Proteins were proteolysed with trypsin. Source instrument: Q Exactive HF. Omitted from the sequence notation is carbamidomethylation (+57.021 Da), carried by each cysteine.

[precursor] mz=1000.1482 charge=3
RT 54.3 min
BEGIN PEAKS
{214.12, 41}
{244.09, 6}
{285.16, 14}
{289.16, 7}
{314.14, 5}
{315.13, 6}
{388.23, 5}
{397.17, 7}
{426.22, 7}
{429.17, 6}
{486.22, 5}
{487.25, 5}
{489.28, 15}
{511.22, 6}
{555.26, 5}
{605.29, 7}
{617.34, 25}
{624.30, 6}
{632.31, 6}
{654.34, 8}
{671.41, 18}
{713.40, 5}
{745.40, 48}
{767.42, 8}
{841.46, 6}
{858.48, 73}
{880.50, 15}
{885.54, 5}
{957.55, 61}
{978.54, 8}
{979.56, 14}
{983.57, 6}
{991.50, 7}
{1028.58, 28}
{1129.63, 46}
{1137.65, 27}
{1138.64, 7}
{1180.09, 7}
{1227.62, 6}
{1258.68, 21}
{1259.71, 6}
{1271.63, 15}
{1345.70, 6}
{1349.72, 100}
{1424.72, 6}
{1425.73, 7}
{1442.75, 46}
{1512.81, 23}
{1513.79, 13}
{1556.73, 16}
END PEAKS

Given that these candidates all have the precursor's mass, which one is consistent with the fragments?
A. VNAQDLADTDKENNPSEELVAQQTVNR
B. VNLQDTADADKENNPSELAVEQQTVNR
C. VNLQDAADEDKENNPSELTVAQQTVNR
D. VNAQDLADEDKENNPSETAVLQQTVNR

The answer is D.

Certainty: confident
Fragment matches: 214.12: b2, 244.09: internal QD, 285.16: b3, 289.16: y2, 315.13: internal AQD, 388.23: y3, 429.17: internal NAQD, 489.28: y4, 511.22: b5-NH3, 617.34: y5, 624.30: b6-NH3, 745.40: y6, 841.46: y7-NH3, 858.48: y7, 957.55: y8, 1028.58: y9, 1129.63: y10, 1258.68: y11, 1345.70: y12, 1425.73: y13-NH3, 1442.75: y13